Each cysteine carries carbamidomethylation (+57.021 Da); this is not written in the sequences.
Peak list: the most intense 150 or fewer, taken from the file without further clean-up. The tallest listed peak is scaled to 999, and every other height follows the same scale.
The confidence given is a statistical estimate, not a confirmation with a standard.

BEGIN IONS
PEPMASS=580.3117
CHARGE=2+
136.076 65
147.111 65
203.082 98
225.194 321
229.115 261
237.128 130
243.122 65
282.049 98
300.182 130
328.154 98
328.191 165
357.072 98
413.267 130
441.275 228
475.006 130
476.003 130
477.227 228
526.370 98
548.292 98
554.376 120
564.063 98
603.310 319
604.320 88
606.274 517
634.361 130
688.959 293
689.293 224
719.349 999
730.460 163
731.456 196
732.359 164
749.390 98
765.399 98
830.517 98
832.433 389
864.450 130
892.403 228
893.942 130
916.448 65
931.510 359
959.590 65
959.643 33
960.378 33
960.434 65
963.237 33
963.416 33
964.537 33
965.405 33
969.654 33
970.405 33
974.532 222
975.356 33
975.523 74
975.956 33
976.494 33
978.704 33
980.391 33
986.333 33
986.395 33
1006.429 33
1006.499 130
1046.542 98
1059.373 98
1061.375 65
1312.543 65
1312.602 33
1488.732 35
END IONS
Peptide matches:
#1 LDVLLENMGR [0.99]
Mods: none; Calculated mass: 1158.6067 Da; Precursor error: +1.9 ppm
Fragment annotation: 477.227 y4 | 606.274 y5 | 719.349 y6 | 832.433 y7 | 931.510 y8 | 1046.542 y9 | 229.115 b2 | 328.191 b3 | 441.275 b4

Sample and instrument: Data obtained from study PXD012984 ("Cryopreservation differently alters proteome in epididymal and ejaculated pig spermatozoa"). Species of origin: Sus scrofa domesticus. Conditions of this sample: material: spermatozoa. Cleavage enzyme: trypsin. Source instrument: TripleTOF 5600.